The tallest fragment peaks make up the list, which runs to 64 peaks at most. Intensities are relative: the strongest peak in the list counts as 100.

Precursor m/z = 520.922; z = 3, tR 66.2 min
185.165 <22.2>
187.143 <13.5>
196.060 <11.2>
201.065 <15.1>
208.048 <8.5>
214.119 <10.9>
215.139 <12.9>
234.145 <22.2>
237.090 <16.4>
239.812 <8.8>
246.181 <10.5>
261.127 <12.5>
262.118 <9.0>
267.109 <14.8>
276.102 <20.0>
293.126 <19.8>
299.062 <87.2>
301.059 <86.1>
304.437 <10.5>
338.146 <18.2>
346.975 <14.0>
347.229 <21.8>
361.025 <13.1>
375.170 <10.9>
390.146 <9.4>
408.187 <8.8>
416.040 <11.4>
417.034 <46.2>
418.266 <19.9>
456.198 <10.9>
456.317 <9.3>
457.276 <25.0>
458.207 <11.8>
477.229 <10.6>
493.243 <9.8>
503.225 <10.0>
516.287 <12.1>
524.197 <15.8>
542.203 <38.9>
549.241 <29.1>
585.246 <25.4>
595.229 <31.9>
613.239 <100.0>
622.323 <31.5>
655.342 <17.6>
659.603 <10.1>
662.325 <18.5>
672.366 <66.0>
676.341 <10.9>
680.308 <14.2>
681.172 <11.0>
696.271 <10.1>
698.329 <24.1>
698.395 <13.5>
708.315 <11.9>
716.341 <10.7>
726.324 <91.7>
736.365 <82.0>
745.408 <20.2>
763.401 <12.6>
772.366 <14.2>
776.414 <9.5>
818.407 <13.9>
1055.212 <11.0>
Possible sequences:
1. EHAM[+15.9949]GALVNGM[+15.9949]ALSK: 99%
Modifications: oxidation on M4 and oxidation on M11
Chemical formula: C64H109N19O22S2
Theoretical neutral mass: 1559.7436 Da
Matched intensity: 49%
Bond coverage: 10 of 14
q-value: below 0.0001
Source protein: Transketolase (tkt, Q8KBB9)
Residues: 428-442
Precursor neutral mass: 1559.744 Da
Residues the ladder does not order: E1-H2, M4-G5, G10-M11, S14-K15
Fragment annotation: 234.145 = y2, 347.229 = y3, 418.266 = y4, 622.323 = y6, 736.365 = y7, 267.109 = b2, 338.146 = b3, 542.203 = b5, 613.239 = b6, 726.324 = b7, 672.366 = y7-CH4SO, 818.407 = y8-NH3, 524.197 = b5-H2O, 549.241 = b6-CH4SO, 595.229 = b6-H2O, 662.325 = b7-CH4SO, 708.315 = b7-H2O, 585.246 = a6, 698.329 = a7, 276.102 = AM[+15.9949]G internal, 390.146 = NGM[+15.9949]A internal

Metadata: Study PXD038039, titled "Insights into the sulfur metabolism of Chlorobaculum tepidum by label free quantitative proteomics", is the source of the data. The analysed material came from Chlorobaculum tepidum TLS. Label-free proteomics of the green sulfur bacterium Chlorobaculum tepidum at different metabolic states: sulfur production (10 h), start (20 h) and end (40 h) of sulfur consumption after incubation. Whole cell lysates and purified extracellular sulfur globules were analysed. The sample: material: whole cell lysate; time: 40 hours post incubation. Peptides were generated by digestion with trypsin. MS2 fragmentation method: HCD.